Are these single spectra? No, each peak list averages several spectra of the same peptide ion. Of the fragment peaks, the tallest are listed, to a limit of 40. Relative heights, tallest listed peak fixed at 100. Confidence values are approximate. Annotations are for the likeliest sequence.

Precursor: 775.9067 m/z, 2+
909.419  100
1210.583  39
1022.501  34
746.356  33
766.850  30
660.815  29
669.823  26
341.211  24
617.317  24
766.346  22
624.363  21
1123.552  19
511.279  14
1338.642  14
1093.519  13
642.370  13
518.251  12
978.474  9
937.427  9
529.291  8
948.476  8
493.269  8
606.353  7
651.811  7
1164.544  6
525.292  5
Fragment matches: 341.211 b3, 511.279 b5-H2O, 518.251 y4, 529.291 b5, 617.317 y5, 624.363 b6-H2O, 642.370 b6, 660.815 y11-H2O²⁺, 669.823 y11²⁺, 746.356 y6, 909.419 y7, 1022.501 y8, 1123.552 y9, 1210.583 y10, 1338.642 y11
Leading candidate: VLQSTIYEVDLDR
Assignment confidence: confident
Monoisotopic mass: 1549.7988 Da; Explained intensity: 77%; Cleavages seen: 8 of 12; Order taken from the database: V1-L2, D10-R13

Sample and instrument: The sample derives from Zea mays. Fragmentation mode: CID.